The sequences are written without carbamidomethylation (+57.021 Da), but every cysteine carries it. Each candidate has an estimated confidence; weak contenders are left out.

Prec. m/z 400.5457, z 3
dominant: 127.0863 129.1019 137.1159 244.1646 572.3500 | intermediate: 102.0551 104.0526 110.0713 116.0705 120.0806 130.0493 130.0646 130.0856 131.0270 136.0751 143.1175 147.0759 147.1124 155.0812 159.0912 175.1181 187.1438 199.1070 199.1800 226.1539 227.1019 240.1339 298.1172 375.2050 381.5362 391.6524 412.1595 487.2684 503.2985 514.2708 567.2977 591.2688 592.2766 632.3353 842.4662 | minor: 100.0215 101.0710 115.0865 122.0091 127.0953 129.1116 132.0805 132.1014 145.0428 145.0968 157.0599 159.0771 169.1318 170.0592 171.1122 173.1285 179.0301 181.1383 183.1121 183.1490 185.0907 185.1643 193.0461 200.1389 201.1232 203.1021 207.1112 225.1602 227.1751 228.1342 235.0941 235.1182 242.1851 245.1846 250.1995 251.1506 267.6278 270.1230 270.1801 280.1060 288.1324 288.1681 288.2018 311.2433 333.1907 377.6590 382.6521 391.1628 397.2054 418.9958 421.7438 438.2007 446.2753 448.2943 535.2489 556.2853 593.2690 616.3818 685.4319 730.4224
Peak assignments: y1-H2O+ = 129.1019; a2+ = 127.0863; y2+ = 244.1646; imm W = 159.0912; y1+ = 147.1124; b2+ = 155.0812; y8-H2O++ = 514.2708; y1-NH3+ = 130.0856; imm M = 104.0526; y3+ = 375.2050; y9+++ = 381.5362; imm E = 102.0551; y2-H2O+ = 226.1539; internal-NLKM = 487.2684; y4+ = 503.2985; y6+ = 730.4224; y5+ = 616.3818
Putative peptide: GPEWNLKMPK
Confidence in the match: high, 99%
Competing matches: none
Mods: none | Calculated monoisotopic mass: 1198.6169 Da | Intensity explained: 37% | Bonds covered: 8 of 9 | Protein: Neuroblast differentiation-associated protein AHNAK (AHNAK, Q09666) | Position in protein: 621-630

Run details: Sample organism: Homo sapiens. Sample conditions: material: cell lysate; method: SILAC, Q Exactive; silac pair: MCF-10A vs MCF-7. The data were collected using HCD fragmentation.